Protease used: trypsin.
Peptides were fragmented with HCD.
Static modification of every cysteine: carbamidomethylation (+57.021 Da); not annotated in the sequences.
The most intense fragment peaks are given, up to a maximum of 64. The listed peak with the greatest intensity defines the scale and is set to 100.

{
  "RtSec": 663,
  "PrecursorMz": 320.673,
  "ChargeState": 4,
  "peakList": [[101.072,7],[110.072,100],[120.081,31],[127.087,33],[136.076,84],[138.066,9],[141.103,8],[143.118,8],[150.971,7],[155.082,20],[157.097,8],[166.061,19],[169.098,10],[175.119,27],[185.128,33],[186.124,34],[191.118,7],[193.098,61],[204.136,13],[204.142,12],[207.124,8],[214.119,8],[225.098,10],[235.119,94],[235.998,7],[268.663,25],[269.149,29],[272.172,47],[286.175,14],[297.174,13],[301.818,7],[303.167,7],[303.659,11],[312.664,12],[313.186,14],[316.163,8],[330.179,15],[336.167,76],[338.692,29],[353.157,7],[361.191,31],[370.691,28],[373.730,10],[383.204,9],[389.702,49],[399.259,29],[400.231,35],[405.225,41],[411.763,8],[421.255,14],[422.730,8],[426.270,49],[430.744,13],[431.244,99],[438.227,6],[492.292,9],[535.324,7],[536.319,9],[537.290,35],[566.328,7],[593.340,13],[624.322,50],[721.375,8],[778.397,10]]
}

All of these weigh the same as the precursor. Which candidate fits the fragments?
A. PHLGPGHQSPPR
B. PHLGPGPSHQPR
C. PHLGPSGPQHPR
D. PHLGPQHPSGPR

B, i.e. PHLGPGPSHQPR.

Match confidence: almost certain
Ion assignments: 175.12 y1; 272.17 y2; 400.23 y3; 537.29 y4; 269.15 y4++; 624.32 y5; 312.66 y5++; 721.38 y6; 361.19 y6++; 778.40 y7; 389.70 y7++; 438.23 y8++; 235.12 b2; 405.23 b4; 383.20 y3-NH3; 303.66 y5-H2O++; 207.12 a2; 353.16 int. SHQ; 101.07 immonium Q; 110.07 immonium H